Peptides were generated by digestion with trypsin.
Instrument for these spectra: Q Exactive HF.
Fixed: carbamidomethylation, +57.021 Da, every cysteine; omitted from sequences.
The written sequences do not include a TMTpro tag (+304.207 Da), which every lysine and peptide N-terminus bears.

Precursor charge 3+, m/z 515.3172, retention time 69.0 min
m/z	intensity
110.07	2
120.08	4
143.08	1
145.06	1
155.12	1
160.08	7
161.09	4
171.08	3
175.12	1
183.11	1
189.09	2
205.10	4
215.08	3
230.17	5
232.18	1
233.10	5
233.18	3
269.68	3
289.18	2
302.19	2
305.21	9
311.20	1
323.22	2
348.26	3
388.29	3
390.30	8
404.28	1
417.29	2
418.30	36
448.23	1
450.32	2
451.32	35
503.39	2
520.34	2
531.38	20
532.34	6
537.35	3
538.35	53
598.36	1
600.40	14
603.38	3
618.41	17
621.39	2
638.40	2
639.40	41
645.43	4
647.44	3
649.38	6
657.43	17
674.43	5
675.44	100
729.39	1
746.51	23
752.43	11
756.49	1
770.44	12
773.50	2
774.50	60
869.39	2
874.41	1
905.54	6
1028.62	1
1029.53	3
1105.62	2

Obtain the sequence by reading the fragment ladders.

Taking the precursor at m/z 515.3172 with its charge of 3+, we get a neutral mass of 1542.930 Da.

Stepping through the y ions from the C-terminus, beginning from water plus a proton (19.018):
y1 451.32: +432.30 = K(+304.21)
y2 538.35: +87.03 = S
y3 639.40: +101.05 = T
y4 770.44: +131.04 = M
Last y ion to whole peptide (MH+): 773.50 = a gap of unknown composition

Reading the b ions from the N-terminus, with a proton (1.007) as the start:
b1 418.30: +417.29 = L/I with the terminal +304.21
b2 531.38: +113.08 = L/I
b3 618.41: +87.03 = S
b4 675.44: +57.03 = G
b5 774.50: +99.06 = V
b6 905.54: +131.04 = M
Going from the last b ion to the whole peptide (MH+ minus water): 620.39 = a gap of unknown composition

Match = LISGVMTSK, mass (calc.) = 1542.930 Da. The steps do not tell L from I, so the letters chosen there are not shown by the ladders.

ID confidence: firm, 99%
Marked peaks:
675.44,b4
774.50,b5
538.35,y2
639.40,y3
418.30,b1
451.32,y1
746.51,a5
531.38,b2
618.41,b3
657.43,b4-H2O
600.40,b3-H2O
770.44,y4
752.43,y4-H2O
305.21,intact tag
390.30,a1
905.54,b6
233.10,int(MT)
205.10,int(MT-CO)
161.09,int(TS-CO)
647.44,a4
215.08,int(MT-H2O)
171.08,int(TS-H2O)
269.68,y2++
621.39,y3-H2O
520.34,y2-H2O
189.09,int(TS)
503.39,a2
145.06,int(SG)
756.49,b5-H2O
311.20,y3-H2O++